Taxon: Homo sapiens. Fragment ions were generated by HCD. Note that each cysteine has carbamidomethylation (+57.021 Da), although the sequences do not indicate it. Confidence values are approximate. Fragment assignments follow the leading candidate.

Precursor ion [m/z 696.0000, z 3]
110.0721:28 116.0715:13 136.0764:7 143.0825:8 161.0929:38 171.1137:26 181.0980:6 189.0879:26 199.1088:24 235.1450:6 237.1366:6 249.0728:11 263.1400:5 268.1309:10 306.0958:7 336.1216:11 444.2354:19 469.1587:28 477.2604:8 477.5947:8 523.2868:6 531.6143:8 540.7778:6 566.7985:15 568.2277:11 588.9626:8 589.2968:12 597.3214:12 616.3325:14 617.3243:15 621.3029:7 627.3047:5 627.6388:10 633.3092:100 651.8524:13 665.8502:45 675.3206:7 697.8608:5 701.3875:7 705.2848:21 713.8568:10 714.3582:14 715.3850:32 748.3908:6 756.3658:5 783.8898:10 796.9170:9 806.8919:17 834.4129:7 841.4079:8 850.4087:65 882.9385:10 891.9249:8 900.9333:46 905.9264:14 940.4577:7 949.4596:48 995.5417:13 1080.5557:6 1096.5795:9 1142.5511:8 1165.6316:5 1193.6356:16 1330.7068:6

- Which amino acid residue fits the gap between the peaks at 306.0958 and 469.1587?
  Observed 163.0629, residue mass 163.0633, matched to tyrosine (Y).

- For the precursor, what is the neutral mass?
  The value is 2084.978 Da, the product of (m/z − 1.00728) and 3.

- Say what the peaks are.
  {"y2 +DD": 249.0728, "y3 +G": 306.0958, "y4 +Y": 469.1587, "y5 +V": 568.2277, "y6 +H": 705.2848, "y11": 1142.5511, "y14^2 +GAR": 713.8568, "y16^2 +GE": 806.8919, "y17^2 +S": 850.4087, "y18^2 +T": 900.9333, "y19^2 +P": 949.4596, "y19^3": 633.3092, "b2 +TS": 189.0879, "y17-H2O^2": 841.4079, "y18-H2O^2": 891.9249, "y19-H2O^2": 940.4577, "b3-H2O": 268.1309, "a2": 161.0929, "internal-GI": 171.1137, "internal-PT-H2O": 181.0980, "internal-PT": 199.1088, "internal-VY-CO": 235.1450, "internal-HV": 237.1366, "internal-VY": 263.1400, "internal-YGD": 336.1216, "imm H": 110.0721, "imm Y": 136.0764, "y14^2 iso1": 714.3582}

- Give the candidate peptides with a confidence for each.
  {"TSPTSGEGARPGGIIHVYGDD": 0.90}